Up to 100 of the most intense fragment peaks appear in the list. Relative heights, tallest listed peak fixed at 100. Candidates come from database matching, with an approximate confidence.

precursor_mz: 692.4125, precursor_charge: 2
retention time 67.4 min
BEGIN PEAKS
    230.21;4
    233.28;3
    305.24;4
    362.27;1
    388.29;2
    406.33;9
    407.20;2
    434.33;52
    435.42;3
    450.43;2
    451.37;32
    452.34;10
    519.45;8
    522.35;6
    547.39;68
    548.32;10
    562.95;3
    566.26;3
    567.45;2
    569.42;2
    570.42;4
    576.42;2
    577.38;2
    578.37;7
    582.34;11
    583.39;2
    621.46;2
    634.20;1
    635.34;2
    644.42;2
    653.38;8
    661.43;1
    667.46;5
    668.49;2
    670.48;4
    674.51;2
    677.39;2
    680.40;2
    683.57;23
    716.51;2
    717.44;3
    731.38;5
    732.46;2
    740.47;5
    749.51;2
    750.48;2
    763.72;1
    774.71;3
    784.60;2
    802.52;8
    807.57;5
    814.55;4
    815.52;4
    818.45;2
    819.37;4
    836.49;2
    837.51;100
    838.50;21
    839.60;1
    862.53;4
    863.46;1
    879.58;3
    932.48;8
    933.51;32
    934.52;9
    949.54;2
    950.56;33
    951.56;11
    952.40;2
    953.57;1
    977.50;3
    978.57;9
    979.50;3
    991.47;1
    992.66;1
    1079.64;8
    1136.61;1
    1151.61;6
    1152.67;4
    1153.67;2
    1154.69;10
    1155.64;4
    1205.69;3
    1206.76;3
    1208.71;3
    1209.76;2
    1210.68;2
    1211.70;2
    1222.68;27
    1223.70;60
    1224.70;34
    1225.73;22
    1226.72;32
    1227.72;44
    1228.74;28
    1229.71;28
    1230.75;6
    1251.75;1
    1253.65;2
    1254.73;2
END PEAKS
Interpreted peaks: y5 837.51; b2 547.39; b1 434.33; y6 950.56; b6 933.51; y1 451.37; parent-H2O(2+) 683.57; y5+i 838.50; y2 582.34; y6+i 951.56; b2+i 548.32; y1+i 452.34; a1 406.33; b6+i 934.52; y3 653.38; y6-H2O 932.48; a2 519.45; b5 802.52; y4 740.47; b4 731.38; b1+i 435.42; b5-H2O 784.60; b4+i 732.46; y2+i 583.39
Interpretation: [+304.2071]-ELPSAMK[+304.2071] [near certain]
Modified residues: a TMTpro tag on the N-terminus and a TMTpro tag on K7
Elemental formula: C49[13C]14H108N10[15N]4O17S
Calculated monoisotopic mass: 1382.8089 Da
Precursor mass error: +1.1 ppm
Matched intensity: 50%
Cleavages seen: 6 of 6
Residues whose order the peaks leave open: none

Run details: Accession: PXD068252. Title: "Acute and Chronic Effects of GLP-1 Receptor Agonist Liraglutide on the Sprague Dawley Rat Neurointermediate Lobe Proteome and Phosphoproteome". This sample is of Rattus norvegicus origin. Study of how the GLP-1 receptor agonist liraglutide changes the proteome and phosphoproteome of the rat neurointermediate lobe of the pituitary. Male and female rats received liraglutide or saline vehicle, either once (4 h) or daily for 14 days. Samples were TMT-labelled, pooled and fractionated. Trypsin digestion, TMTpro 16-plex labelling, high pH reversed-phase fractionation (20 fractions), optional TiO2/FeNTA phosphopeptide enrichment, nano-LC-MS/MS on Orbitrap Fusion Lumos. Proteins were proteolysed with trypsin. The spectra come from Orbitrap Fusion Lumos, and fragmentation was by CID. Expect fragment mass errors of up to 0.5 m/z.